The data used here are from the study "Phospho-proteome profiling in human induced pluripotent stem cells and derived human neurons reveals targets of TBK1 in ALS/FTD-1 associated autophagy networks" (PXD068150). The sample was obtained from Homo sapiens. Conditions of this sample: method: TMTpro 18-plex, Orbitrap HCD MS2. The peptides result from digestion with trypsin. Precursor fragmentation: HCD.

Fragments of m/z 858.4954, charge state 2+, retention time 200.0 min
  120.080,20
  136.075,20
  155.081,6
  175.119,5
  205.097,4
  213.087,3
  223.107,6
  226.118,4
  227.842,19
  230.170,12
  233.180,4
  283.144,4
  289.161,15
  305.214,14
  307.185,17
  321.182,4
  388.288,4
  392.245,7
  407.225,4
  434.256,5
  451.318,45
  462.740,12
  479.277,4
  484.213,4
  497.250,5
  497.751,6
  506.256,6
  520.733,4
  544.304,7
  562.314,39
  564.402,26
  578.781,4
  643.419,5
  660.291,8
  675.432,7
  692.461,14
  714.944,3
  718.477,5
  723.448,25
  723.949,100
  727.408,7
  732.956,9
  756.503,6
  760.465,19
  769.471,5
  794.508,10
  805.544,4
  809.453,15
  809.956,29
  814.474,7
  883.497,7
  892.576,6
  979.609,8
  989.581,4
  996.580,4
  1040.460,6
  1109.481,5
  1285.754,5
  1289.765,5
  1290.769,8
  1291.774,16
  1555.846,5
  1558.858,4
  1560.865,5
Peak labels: {"y2": 289.161, "whole tag": 305.214, "y6": 727.408, "y1": 175.119, "b1": 434.256, "b6": 989.581, "y4-NH3": 484.213}
Ranking:
* (+304.21)-ELLITDLLPDNR	0.70
* other	0.30